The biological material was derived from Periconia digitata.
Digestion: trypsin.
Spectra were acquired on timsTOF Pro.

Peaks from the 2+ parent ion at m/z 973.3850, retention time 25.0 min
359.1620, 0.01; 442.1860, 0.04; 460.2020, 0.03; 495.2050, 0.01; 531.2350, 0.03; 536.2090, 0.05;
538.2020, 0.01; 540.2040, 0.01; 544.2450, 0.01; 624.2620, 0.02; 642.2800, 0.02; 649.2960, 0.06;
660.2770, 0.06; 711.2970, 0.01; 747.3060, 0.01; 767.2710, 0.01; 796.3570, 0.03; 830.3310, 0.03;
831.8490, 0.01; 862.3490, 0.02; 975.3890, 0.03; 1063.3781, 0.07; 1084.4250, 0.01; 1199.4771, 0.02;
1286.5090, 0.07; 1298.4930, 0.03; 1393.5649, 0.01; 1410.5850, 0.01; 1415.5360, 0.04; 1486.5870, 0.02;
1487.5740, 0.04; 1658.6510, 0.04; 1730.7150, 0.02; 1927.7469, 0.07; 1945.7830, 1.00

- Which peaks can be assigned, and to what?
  [(359.16, "y4-17"), (442.19, "b5-18"), (460.20, "b5"), (531.24, "b6"), (536.21, "y5"), (642.28, "b7-18"), (649.30, "y6"), (660.28, "b7"), (747.31, "b8"), (796.36, "y7"), (862.35, "b9"), (1199.48, "y10"), (1286.51, "y11"), (1393.56, "b13-17"), (1410.59, "b13"), (1415.54, "y12"), (1486.59, "y13"), (1658.65, "y15"), (1945.78, "precursor")]

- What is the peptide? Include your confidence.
  #1 DTATAAESDC(cam)QFLC(cam)GGDK 0.99

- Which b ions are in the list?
  b5, b6, b7, b8, b9 and b13.

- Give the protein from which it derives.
  Uncharacterized protein (PDIGIT_LOCUS7240, A0A9W4UDH1), residues 818 to 835.